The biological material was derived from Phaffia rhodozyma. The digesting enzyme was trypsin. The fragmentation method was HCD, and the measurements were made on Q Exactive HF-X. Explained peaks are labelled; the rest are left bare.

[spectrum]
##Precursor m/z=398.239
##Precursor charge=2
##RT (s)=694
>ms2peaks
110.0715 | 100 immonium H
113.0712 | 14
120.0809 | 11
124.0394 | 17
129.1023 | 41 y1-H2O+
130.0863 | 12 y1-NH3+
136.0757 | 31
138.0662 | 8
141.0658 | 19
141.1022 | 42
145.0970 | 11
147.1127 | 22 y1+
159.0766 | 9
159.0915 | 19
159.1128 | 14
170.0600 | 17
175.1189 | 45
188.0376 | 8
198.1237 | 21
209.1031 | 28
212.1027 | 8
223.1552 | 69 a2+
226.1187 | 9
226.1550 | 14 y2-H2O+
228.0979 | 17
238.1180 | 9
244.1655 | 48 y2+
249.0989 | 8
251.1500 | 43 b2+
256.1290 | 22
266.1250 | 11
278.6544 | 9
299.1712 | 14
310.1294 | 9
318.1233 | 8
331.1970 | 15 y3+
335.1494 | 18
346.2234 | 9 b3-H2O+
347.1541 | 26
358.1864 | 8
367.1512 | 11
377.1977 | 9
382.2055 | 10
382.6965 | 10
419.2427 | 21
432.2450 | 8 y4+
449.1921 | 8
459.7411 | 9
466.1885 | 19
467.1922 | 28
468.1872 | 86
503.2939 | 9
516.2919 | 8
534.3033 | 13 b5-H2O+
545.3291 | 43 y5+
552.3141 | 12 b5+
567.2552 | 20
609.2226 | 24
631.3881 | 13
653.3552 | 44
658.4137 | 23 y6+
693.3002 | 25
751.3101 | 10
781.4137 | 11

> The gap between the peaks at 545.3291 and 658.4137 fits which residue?
That is a gap of 113.0846, so it matches leucine or isoleucine (L/I) (residue mass 113.0841).

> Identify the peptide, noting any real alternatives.
HILTSPK
Chance of being right: 99%
Runners-up: none in contention

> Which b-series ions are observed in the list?
b2 and b5.

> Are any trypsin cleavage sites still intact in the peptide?
No site was missed.

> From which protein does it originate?
Chromodomain-helicase dna-binding protein (A0A0F7SMJ3), residues 380 to 386.